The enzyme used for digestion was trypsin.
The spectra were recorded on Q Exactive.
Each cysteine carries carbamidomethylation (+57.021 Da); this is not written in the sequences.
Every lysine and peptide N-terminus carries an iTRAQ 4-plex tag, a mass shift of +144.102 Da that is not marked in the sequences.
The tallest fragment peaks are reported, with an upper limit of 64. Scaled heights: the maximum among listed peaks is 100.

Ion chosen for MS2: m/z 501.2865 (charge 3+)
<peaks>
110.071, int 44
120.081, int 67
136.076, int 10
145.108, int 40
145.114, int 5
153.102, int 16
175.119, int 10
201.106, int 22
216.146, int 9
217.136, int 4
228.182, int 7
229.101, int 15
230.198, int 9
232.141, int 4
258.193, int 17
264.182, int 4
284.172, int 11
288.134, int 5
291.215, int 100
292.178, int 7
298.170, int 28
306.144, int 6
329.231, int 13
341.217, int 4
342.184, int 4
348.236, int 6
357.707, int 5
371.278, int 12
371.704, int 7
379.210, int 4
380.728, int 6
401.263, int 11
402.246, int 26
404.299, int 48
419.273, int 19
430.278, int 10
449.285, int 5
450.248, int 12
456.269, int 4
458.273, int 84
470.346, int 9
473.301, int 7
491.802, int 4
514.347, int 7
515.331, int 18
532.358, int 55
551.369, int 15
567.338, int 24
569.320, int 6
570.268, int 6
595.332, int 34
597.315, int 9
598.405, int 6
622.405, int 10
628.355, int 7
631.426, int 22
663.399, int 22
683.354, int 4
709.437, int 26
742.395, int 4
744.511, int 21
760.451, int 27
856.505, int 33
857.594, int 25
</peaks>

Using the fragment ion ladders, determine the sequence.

With m/z 501.2865 and charge 3+, the precursor has a neutral mass of 1500.838 Da.

y ions in order from the C-terminus, measured from water plus a proton (19.018):
y1 291.215: +272.197 = K(+144.10)
y2 419.273: +128.058 = Q
y3 532.358: +113.085 = L/I
y4 663.399: +131.041 = M
y5 760.451: +97.052 = P
Gap from the last y ion to MH+: 741.39 = residues left unassigned

Beginning at a proton (1.007), read the b ions from the N-terminus:
b1 216.146: +215.139 = A with the terminal +144.10
b2 329.231: +113.085 = L/I
b3 458.273: +129.042 = E
b4 595.332: +137.059 = H
b5 742.395: +147.063 = F

Sequence matched: ALEHFPMLQK (theoretical mass 1500.837 Da). The steps do not tell L from I, so the letters chosen there are not shown by the ladders.

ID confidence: 0.99
Fragment ions: 291.215 is y1, 458.273 is b3, 120.081 is Imm-F, 532.358 is y3, 110.071 is Imm-H, 145.108 is intact tag, 595.332 is b4, 298.170 is b4^2, 760.451 is y5, 402.246 is y2-NH3, 567.338 is a4, 663.399 is y4, 201.106 is int PM-CO, 419.273 is y2, 515.331 is y3-NH3, 229.101 is int PM, 329.231 is b2, 401.263 is y2-H2O, 430.278 is a3, 597.315 is b9-H2O^2, 216.146 is b1, 514.347 is y3-H2O, 371.704 is b5^2, 380.728 is y5^2, 742.395 is b5, 342.184 is int PML